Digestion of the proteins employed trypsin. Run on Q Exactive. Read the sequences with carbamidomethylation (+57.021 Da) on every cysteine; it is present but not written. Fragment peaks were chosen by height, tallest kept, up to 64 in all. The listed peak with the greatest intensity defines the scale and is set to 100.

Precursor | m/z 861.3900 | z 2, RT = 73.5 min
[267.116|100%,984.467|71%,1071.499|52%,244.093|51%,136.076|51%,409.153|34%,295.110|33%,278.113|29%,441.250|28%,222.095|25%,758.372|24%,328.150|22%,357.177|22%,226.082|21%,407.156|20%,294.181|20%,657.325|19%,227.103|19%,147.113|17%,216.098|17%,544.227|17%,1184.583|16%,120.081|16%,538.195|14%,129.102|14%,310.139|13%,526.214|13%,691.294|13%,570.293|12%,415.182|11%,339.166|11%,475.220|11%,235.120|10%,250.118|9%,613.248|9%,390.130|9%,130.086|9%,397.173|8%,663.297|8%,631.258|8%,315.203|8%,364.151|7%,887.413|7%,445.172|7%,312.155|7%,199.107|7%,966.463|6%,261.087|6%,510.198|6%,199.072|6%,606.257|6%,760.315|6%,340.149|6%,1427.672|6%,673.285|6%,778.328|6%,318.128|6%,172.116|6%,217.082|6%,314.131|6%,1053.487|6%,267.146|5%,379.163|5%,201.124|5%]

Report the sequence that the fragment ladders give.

Precursor m/z 861.3900 at 2+ works out to 1720.765 Da neutral mass.

Start at 19.018 (water plus a proton) and follow the y series from the C-terminus:
y1 147.113: +128.095 = K
y2 294.181: +147.068 = F
y3 441.250: +147.069 = F
y4 570.293: +129.043 = E
y5 657.325: +87.032 = S
y6 758.372: +101.047 = T
y7 887.413: +129.041 = E
y8 984.467: +97.054 = P
y9 1071.499: +87.032 = S
y10 1184.583: +113.084 = L/I
y12 1427.672: +243.089 = tentatively D + Q, or E + N, or G + W, order unknown
From the end of the y ladder to the whole peptide (MH+): 294.10 = tentatively F + M(+15.99), or M + Y, order unknown

b-ion ladder, read starting at the N-terminus, from a single proton (1.007):
b2 295.110: +294.103 = tentatively F + M(+15.99), or M + Y, order unknown
b3 409.153: +114.043 = N
b4 538.195: +129.042 = E

What the steps support is (294.103 Da)NELSPETSEFFK; they leave the rest open. L = Leu or Ile.

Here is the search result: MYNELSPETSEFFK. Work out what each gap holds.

The gap of 294.103 is MY, calculated 294.104.
The whole peptide comes to 1720.765 Da, against 1720.765 measured.

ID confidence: 99%
Peak identities:
- Imm-F, 120.081
- y(1)-H2O, 129.102
- y(1)-NH3, 130.086
- Imm-Y, 136.076
- y(1), 147.113
- internal SE-H2O, 199.072
- internal PE-CO, 199.107
- internal LS, 201.124
- internal NE-CO, 216.098
- internal SE, 217.082
- internal NE-H2O, 226.082
- internal PE, 227.103
- internal NE, 244.093
- internal YN-CO, 250.118
- a(2), 267.116
- internal YN, 278.113
- y(2), 294.181
- b(2), 295.110
- internal PET-H2O, 310.139
- internal ETS, 318.128
- internal PET, 328.150
- internal NEL-H2O, 339.166
- internal NEL, 357.177
- internal SEF, 364.151
- internal YNE, 407.156
- b(3), 409.153
- internal SPET, 415.182
- y(3), 441.250
- a(4), 510.198
- b(4), 538.195
- internal PETSE, 544.227
- y(4), 570.293
- y(5), 657.325
- internal PETSEF, 691.294
- y(6), 758.372
- y(7), 887.413
- y(8)-H2O, 966.463
- y(8), 984.467
- y(9)-H2O, 1053.487
- y(9), 1071.499
- y(10), 1184.583
- y(12), 1427.672